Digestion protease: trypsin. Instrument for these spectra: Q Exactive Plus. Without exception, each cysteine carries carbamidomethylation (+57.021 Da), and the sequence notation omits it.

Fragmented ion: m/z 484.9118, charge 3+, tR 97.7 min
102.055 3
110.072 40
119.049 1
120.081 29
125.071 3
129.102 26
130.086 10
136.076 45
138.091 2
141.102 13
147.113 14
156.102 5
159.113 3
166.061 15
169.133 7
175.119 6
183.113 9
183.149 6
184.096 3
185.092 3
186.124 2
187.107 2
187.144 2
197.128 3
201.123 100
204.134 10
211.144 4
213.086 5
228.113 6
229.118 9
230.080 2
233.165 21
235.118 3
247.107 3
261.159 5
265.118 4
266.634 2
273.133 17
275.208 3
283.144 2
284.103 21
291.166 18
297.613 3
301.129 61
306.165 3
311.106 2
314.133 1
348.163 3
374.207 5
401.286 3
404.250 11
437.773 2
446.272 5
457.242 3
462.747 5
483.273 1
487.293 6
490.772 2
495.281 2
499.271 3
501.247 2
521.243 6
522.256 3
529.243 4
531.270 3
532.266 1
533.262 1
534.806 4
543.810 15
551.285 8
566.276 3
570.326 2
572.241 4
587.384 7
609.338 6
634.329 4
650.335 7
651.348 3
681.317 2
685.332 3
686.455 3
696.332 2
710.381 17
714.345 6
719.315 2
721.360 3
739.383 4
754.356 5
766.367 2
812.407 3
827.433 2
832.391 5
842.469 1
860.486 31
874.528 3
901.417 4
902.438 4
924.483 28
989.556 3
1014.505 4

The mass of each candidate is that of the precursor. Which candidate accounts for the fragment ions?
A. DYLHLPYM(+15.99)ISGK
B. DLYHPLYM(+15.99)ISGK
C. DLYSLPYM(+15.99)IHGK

B.

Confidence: 0.99
Matched peaks: Imm-H at 110.072, y1-18 at 129.102, y1-17 at 130.086, Imm-Y at 136.076, y1 at 147.113, y2-18 at 186.124, y2-17 at 187.107, a2 at 201.123, y2 at 204.134, b2 at 229.118, y3 at 291.166, PLY internal at 374.207, y4 at 404.250, y8(2+) at 462.747, a4 at 501.247, PLYM(+15.99) internal at 521.243, b4 at 529.243, y9(2+) at 531.270, y5 at 551.285, PLYM(+15.99)I internal at 634.329, y6-18 at 696.332, y6 at 714.345, b6-18 at 721.360, b6 at 739.383, y7 at 827.433, y8-64 at 860.486, b7 at 902.438, y8 at 924.483